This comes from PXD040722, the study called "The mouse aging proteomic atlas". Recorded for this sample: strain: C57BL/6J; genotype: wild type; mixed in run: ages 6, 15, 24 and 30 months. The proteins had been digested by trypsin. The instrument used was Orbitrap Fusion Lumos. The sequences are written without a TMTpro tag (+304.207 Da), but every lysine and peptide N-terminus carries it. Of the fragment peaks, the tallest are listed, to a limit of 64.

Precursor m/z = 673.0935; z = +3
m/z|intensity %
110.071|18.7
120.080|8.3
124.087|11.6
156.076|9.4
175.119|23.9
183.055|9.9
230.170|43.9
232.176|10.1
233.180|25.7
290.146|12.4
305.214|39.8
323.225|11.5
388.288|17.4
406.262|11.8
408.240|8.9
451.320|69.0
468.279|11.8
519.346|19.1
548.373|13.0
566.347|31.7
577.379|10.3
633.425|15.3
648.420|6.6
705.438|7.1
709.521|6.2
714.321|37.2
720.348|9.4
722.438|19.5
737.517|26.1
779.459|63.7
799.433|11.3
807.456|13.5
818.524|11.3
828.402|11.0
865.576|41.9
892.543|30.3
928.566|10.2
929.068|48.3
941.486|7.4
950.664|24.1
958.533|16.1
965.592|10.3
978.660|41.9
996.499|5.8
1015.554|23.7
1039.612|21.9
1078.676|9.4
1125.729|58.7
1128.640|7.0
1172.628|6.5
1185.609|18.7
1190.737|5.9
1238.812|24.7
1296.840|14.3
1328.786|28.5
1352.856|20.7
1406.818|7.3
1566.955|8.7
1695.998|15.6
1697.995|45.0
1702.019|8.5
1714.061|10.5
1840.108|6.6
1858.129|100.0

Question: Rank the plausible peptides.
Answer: KQIFLGGVDK
ID confidence: 0.99

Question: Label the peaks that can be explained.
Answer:
120.080  F immonium
305.214  whole tag
451.320  y(1)
566.347  y(2)
648.420  b(6)++
709.521  a(1)
722.438  y(4)
737.517  b(1)
779.459  y(5)
865.576  b(2)
892.543  y(6)
950.664  a(3)
978.660  b(3)
1039.612  y(7)
1125.729  b(4)
1238.812  b(5)
1352.856  b(7)
1566.955  b(9)

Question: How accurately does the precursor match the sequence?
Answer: The m/z calculates to 673.0924, so the error is +1.7 ppm.

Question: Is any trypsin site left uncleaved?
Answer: After K1; 1 in total.

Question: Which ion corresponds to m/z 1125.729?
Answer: Peak m/z 1125.729 -> b(4): the first 4 residues (KQIF), charge 1+.

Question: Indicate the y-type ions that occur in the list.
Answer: y1, y2, y4, y5, y6 and y7.